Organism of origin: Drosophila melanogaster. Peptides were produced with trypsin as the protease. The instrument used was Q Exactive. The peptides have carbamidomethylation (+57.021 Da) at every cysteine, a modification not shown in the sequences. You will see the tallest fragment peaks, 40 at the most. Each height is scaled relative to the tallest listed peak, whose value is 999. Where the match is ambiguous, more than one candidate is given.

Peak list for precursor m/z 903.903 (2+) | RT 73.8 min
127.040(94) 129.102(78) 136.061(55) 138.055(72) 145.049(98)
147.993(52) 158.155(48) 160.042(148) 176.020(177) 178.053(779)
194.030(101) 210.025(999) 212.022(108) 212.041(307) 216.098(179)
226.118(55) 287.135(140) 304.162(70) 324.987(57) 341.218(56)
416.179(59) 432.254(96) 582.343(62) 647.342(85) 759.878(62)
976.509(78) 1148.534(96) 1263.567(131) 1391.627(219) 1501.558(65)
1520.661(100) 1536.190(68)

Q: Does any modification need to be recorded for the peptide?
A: No reportable modification.

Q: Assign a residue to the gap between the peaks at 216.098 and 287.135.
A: Peak-to-peak difference 71.037; matches alanine (A), residue mass 71.037.

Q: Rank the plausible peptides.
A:
  TNAEGADGDSELTLEER, probability 0.99

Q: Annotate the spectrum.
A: b(2) 216.098; b(3) 287.135; y(2) 304.162; b(4) 416.179; y(5) 647.342; y(8) 976.509; y(10) 1148.534; y(11) 1263.567; y(13) 1391.627; y(14) 1520.661

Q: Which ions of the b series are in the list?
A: b2, b3 and b4.

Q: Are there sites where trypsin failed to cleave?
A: Missed cleavages: none.

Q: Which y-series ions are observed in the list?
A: y2, y5, y8, y10, y11, y13 and y14.

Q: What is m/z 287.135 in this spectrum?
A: The ion observed at m/z 287.135 is b(3). It represents the first 3 residues (TNA), charge 1+.